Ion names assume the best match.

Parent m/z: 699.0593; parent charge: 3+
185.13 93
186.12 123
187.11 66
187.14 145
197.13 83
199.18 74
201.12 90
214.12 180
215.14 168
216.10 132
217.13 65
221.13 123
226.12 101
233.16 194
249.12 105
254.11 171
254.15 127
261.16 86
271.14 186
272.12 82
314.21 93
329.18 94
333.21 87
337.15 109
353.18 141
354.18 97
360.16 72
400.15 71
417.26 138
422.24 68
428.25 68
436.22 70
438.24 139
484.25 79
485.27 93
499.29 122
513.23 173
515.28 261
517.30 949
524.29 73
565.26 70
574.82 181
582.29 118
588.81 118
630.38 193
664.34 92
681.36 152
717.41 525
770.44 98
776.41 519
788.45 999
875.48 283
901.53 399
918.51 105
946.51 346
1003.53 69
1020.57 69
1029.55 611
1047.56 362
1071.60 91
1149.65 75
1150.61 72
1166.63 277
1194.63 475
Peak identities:
y3	333.21
y5	517.30
y6	630.38
y7	717.41
y8	788.45
y9	901.53
y11	1149.65
b2	261.16
b3	417.26
b6	776.41
b7	875.48
b7^2	438.24
b8	946.51
b9	1047.56
b9^2	524.29
b10	1194.63
y5-H2O	499.29
y8-H2O	770.44
b9-H2O	1029.55
b9-H2O^2	515.28
b10-H2O^2	588.81
a2	233.16
a8	918.51
a10	1166.63
internal-IA	185.13
internal-SV	187.11
internal-SL	201.12
internal-TF-CO	221.13
internal-TF	249.12
internal-PSS-H2O	254.11
internal-PSS	272.12
internal-PFD	360.16
Ranking:
#1 LFRPFDVATFIASLPSSVK 99%
Mods: none; Calculated mass: 2094.1514 Da; Precursor mass error: +2.2 ppm; Intensity explained: 70%; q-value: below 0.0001; Taxon: Chlorobaculum tepidum

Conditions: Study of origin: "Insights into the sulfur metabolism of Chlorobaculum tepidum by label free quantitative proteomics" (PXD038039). Species of origin: Chlorobaculum tepidum TLS. Sample conditions: material: whole cell lysate; time: 40 hours post incubation. The proteins had been digested by trypsin. Fragmentation mode: HCD.